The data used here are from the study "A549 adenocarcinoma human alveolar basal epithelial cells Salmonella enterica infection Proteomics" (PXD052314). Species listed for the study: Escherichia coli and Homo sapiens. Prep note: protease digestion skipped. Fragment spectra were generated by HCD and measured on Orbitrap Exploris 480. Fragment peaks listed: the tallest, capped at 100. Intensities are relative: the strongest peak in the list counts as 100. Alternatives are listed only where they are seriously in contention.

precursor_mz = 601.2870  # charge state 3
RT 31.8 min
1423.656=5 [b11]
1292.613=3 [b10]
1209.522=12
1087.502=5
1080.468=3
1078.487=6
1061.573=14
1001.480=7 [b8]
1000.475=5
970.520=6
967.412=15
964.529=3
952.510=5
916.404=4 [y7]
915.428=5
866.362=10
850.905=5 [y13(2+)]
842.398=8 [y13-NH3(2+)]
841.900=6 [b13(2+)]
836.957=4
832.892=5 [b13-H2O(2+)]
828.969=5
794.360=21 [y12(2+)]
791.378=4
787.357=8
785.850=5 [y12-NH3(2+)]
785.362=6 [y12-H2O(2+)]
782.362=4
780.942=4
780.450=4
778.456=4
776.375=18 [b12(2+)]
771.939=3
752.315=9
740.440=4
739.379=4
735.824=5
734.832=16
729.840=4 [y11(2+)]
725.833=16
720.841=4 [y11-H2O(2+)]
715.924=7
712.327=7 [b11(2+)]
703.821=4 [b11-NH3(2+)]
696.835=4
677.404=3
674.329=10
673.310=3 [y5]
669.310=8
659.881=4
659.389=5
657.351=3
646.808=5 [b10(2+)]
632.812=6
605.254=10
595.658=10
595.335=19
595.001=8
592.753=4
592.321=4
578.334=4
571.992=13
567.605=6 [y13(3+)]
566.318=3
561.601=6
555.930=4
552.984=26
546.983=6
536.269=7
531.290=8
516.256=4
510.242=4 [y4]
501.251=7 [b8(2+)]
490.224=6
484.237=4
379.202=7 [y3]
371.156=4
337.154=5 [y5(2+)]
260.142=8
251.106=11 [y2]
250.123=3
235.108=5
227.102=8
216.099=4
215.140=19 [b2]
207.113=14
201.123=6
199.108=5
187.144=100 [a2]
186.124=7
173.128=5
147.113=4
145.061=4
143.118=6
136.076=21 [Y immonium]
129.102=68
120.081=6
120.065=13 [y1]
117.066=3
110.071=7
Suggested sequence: TLEERKEDQYMKMT (prob. 0.99)
Modified residues: none
Chemical formula: C75H124N20O27S2
Calculated monoisotopic mass: 1800.8386 Da
Share of listed intensity explained: 36%
Cleavages seen: 10 of 13
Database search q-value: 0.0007
Precursor neutral mass: 1800.839 Da
Stretches of unproven order: E4-E7